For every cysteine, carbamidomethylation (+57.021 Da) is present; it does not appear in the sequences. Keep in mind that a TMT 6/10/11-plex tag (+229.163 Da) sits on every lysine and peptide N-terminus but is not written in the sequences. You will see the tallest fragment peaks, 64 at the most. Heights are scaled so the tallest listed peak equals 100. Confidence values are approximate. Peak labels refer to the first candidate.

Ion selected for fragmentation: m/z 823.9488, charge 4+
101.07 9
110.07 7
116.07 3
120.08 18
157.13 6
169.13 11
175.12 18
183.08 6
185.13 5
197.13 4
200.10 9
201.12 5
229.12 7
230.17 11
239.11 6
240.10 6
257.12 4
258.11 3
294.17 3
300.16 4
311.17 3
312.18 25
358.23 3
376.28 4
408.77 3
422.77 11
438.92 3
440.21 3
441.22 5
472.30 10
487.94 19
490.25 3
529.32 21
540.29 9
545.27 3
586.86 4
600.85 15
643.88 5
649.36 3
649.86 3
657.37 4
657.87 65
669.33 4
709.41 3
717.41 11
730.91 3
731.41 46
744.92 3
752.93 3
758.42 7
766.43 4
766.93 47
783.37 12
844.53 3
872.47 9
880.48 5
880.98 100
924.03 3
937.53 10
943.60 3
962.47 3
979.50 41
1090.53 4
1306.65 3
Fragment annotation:
| m/z | ion |
|---|---|
| 175.12 | y(1) +R |
| 312.18 | y(2) +H |
| 441.22 | y(3) +E |
| 540.29 | y(4) +V |
| 669.33 | y(5) +E |
| 783.37 | y(6) +N |
| 979.50 | y(8) +PV |
| 490.25 | y(8)^2 |
| 1306.65 | y(11) +AQQ |
| 358.23 | b(1) +Q |
| 844.53 | b(3) +KE |
| 422.77 | b(3)^2 |
| 943.60 | b(4) +V |
| 472.30 | b(4)^2 |
| 529.32 | b(5)^2 +N |
| 600.85 | b(6)^2 +E[+14.0157] |
| 657.87 | b(7)^2 +N |
| 731.41 | b(8)^2 +F |
| 766.93 | b(9)^2 +A |
| 880.98 | b(11)^2 +ID |
| 937.53 | b(12)^2 +L |
| 294.17 | y(2)-H2O |
| 962.47 | y(8)-NH3 |
| 1090.53 | y(9)-NH3 |
| 545.27 | y(9)-H2O^2 |
| 649.36 | b(7)-NH3^2 |
| 758.42 | b(9)-NH3^2 |
| 872.47 | b(11)-NH3^2 |
| 157.13 | internal AI-CO |
| 169.13 | internal PV-CO |
| 185.13 | internal AI |
| 197.13 | internal PV |
| 200.10 | internal AQ |
| 201.12 | internal EV-CO |
| 229.12 | internal EV |
| 240.10 | internal NE[+14.0157]-H2O |
| 257.12 | internal QQ |
| 258.11 | internal NE[+14.0157] |
| 300.16 | internal AID |
| 311.17 | internal PVN |
| 440.21 | internal PVNE |
| 101.07 | Q immonium |
| 110.07 | H immonium |
| 120.08 | F immonium |
| 230.17 | intact tag |
| 649.86 | b(7)-NH3^2 M+1 |
Peptide: QKEVNE[+14.0157]NFAIDLIAQQPVNEVEHR, 0.90
Mods: methylation on E6
Precursor error: +1.3 ppm
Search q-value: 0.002
Measured neutral mass: 3291.766 Da
Stretches of unproven order: K2-E3, I10-D11, A14-Q16, P17-V18

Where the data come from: The sample is from Mus musculus. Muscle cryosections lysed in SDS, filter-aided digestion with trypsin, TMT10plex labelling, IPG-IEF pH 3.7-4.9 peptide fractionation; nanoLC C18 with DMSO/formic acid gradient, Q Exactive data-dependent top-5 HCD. The sample: strain: C57BL/6 background; material: tibialis anterior muscle; health: mixed: healthy and Duchenne muscular dystrophy models; time: 16 weeks of age; multiplexed genotypes: wild type, mdx, mdx52 (3 mice each); fraction: IEF fraction 72. Enzyme: trypsin. Mass spectrometer: Q Exactive. Fragmentation method: HCD.